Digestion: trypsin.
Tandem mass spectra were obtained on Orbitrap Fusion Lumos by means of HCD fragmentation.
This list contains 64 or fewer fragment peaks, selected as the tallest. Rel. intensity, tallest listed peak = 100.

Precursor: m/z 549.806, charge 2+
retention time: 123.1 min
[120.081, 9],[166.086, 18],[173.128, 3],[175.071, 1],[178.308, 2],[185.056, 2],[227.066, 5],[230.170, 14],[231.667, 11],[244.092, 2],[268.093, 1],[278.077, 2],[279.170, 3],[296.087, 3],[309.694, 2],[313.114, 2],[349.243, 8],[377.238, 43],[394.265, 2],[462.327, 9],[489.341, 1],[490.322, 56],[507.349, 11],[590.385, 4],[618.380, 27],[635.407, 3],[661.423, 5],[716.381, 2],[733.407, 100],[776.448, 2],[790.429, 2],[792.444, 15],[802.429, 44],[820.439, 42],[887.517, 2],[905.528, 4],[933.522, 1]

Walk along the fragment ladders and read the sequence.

Taking the precursor at m/z 549.806 with its charge of 2+, we get a neutral mass of 1097.597 Da.

b ladder (N-terminus first), start = proton (1.007):
b1 377.238: +376.231 = F with the terminal +229.16
b2 490.322: +113.084 = L/I
b3 618.380: +128.058 = Q
b4 733.407: +115.027 = D
b5 820.439: +87.032 = S
b6 933.522: +113.083 = L/I
Difference between MH+ less water and the last b ion: 147.07 = F

Matched peptide: [TMT6plex]-FIQDSIF. Calculated mass: 1097.596 Da. The mass differences alone cannot distinguish L from I.

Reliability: high
Identified fragments: 166.086 y1 +F, 279.170 y2 +I, 377.238 b1 +[TMT6plex]-F, 490.322 b2 +I, 618.380 b3 +Q, 733.407 b4 +D, 820.439 b5 +S, 933.522 b6 +I, 716.381 b4-NH3, 802.429 b5-H2O, 349.243 a1, 462.327 a2, 590.385 a3, 792.444 a5, 905.528 a6, 244.092 int(QD), 120.081 immonium F, 230.170 intact tag